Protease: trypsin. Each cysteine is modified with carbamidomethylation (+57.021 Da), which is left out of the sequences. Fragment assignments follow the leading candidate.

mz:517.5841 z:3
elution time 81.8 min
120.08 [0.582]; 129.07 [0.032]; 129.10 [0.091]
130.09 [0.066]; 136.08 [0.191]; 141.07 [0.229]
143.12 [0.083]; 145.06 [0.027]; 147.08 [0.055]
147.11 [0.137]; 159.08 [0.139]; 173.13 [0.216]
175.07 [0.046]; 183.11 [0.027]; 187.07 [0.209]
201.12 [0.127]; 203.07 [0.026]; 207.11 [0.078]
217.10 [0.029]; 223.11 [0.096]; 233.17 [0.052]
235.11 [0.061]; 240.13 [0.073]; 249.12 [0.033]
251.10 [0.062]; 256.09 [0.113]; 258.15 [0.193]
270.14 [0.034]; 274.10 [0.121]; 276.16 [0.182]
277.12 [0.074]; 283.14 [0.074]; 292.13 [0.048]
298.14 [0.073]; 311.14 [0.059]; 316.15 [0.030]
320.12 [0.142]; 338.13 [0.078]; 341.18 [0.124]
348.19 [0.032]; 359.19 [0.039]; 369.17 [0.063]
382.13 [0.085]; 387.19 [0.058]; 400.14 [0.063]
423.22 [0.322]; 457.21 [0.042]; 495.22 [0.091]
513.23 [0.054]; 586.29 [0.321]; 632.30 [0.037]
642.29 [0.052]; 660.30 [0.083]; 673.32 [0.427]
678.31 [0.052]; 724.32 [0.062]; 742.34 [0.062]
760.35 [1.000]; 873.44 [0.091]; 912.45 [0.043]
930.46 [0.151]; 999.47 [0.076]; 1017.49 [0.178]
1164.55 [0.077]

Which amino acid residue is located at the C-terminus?
Lysine (K).

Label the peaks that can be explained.
m/z 147.11: y1
m/z 276.16: y2
m/z 423.22: y3
m/z 586.29: y4
m/z 673.32: y5
m/z 760.35: y6
m/z 873.44: y7
m/z 930.46: y8
m/z 1017.49: y9
m/z 1164.55: y10
m/z 187.07: b2
m/z 678.31: b7
m/z 129.10: y1-18
m/z 130.09: y1-17
m/z 258.15: y2-18
m/z 742.34: y6-18
m/z 912.45: y8-18
m/z 256.09: b3-18
m/z 369.17: b4-18
m/z 660.30: b7-18
m/z 159.08: a2
m/z 145.06: int. SG
m/z 147.08: int. SS-28
m/z 173.13: int. SL-28
m/z 175.07: int. SS
m/z 183.11: int. SL-18
m/z 201.12: int. SL
m/z 203.07: int. N(+0.98)S
m/z 207.11: int. FS-28
m/z 217.10: int. FS-18
m/z 223.11: int. SY-28
m/z 235.11: int. FS
m/z 249.12: int. FE-28
m/z 251.10: int. SY
m/z 277.12: int. FE
m/z 283.14: int. YF-28
m/z 292.13: int. FSG
m/z 298.14: int. N(+0.98)SL-18
m/z 311.14: int. YF
m/z 316.15: int. N(+0.98)SL
m/z 320.12: int. SSY-18
m/z 338.13: int. SSY
m/z 348.19: int. SLF
m/z 120.08: immonium F
m/z 136.08: immonium Y

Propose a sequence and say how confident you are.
{"AN(+0.98)SLFSGLSSYFEK": "confident, 98%"}

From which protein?
RRM domain-containing protein (SMACR_00702, A0A8S8ZWS9), residues 169 to 182.